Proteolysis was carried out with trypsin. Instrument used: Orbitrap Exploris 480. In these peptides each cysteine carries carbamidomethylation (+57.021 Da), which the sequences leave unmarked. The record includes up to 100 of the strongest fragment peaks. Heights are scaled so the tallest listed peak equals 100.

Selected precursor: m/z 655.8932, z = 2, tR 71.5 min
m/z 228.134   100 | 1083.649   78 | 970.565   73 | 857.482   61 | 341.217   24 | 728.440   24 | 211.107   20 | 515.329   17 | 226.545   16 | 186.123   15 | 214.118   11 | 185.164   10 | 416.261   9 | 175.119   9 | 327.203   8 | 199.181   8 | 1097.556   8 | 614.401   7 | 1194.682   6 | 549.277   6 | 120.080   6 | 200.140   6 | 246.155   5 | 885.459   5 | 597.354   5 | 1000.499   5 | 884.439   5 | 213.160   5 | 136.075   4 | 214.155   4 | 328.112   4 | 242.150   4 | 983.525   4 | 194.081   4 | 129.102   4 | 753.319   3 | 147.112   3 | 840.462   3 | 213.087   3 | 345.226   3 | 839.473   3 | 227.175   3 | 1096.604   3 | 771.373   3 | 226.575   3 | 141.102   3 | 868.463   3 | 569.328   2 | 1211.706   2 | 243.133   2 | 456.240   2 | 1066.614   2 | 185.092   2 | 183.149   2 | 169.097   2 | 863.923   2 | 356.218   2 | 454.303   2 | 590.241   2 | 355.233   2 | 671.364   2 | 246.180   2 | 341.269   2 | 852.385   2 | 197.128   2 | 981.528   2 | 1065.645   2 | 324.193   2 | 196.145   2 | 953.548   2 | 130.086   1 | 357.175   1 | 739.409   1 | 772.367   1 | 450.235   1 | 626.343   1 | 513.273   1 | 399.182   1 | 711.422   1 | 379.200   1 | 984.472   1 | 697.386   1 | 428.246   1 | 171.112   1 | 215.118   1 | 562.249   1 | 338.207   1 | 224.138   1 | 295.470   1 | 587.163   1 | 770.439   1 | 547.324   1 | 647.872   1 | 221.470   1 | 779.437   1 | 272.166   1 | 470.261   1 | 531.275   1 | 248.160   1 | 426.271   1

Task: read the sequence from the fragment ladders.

For precursor m/z 655.8932 and charge 2+: neutral mass 1309.772 Da.

Starting from water plus a proton (19.018), the y series reads from the C-terminus:
y1 175.119: +156.101 = R
y2 246.155: +71.036 = A
y3 345.226: +99.071 = V
y4 416.261: +71.035 = A
y5 515.329: +99.068 = V
y6 614.401: +99.072 = V
y7 728.440: +114.039 = N
y8 857.482: +129.042 = E
y9 970.565: +113.083 = L/I
y10 1083.649: +113.084 = L/I
y11 1211.706: +128.057 = Q
Delta mass, final y ion to intact peptide (MH+): 99.07 = V

b series from the N-terminal end, starting value H+ (1.007):
b2 228.134: +227.127 = tentatively A + R, or L/I + N, or Q + V, order unknown
b3 341.217: +113.083 = L/I
b4 454.303: +113.086 = L/I
b6 697.386: +243.083 = tentatively D + Q, or E + N, or G + W, order unknown

We match the spectrum to VQIIENVVAVAR, calculated mass 1309.772 Da. The masses do not tell L from I, so that choice is not read from the ladders.

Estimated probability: 99%
Annotated peaks: b2 (228.134); y10 (1083.649); y9 (970.565); y8 (857.482); b3 (341.217); y7 (728.440); b2-NH3 (211.107); y5 (515.329); int. NV-CO (186.123); int. NV (214.118); y4 (416.261); y1 (175.119); int. II-CO (199.181); y6 (614.401); y11-NH3 (1194.682); a2 (200.140); y2 (246.155); y11-H2O++ (597.354); int. QI-CO (214.155); int. QI (242.150); y8-NH3 (840.462); y3 (345.226); y8-H2O (839.473); int. II (227.175); y11 (1211.706); int. IE (243.133); y10-NH3 (1066.614); int. IIE (356.218); b4 (454.303); int. QII (355.233); b3-NH3 (324.193); y9-NH3 (953.548); int. IEN (357.175); b6 (697.386); int. VA (171.112); int. IIE-H2O (338.207); int. IIEN (470.261)